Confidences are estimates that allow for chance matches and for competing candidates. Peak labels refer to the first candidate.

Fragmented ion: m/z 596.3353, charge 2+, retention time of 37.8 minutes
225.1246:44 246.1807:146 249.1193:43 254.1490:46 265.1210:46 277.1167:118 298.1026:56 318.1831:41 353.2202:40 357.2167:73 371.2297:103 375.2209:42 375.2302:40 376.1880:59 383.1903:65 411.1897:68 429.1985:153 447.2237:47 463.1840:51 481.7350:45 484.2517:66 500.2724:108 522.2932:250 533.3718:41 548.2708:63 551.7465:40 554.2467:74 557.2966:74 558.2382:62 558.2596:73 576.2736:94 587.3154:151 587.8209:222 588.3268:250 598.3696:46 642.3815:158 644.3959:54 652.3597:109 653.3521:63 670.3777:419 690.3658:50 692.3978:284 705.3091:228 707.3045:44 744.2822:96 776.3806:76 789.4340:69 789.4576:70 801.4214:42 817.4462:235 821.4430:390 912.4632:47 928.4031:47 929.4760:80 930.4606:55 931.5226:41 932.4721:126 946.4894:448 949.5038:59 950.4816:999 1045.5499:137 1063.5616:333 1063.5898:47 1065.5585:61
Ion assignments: 246.1807 (y2); 277.1167 (internal-FE); 318.1831 (internal-GIF); 353.2202 (b3-H2O); 357.2167 (y3-H2O); 371.2297 (b3); 375.2209 (y3); 376.1880 (internal-FEV); 429.1985 (internal-IEEG); 447.2237 (internal-EGIF); 500.2724 (b4); 522.2932 (y4); 557.2966 (b5); 587.8209 (precursor-NH3^2); 588.3268 (precursor-NH3^2+i); 642.3815 (a6); 652.3597 (b6-H2O); 653.3521 (b6-NH3); 670.3777 (b6); 692.3978 (y6); 817.4462 (b7); 821.4430 (y7); 932.4721 (y8-H2O); 946.4894 (b8); 950.4816 (y8); 1045.5499 (b9); 1063.5616 (y9)
Top hit: KIEEGIFEVK
How sure: very strong, 99%
Close rivals: nothing close
Theoretical neutral mass: 1190.6547 Da
Precursor error: +1.1 ppm
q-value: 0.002
Specificity: one end was not made by the enzyme

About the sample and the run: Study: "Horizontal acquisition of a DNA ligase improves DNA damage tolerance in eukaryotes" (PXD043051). This one is from Adineta vaga. Experimental condition: material: whole animal soluble protein extract. Digested with trypsin. Mass spectrometer used: timsTOF Pro.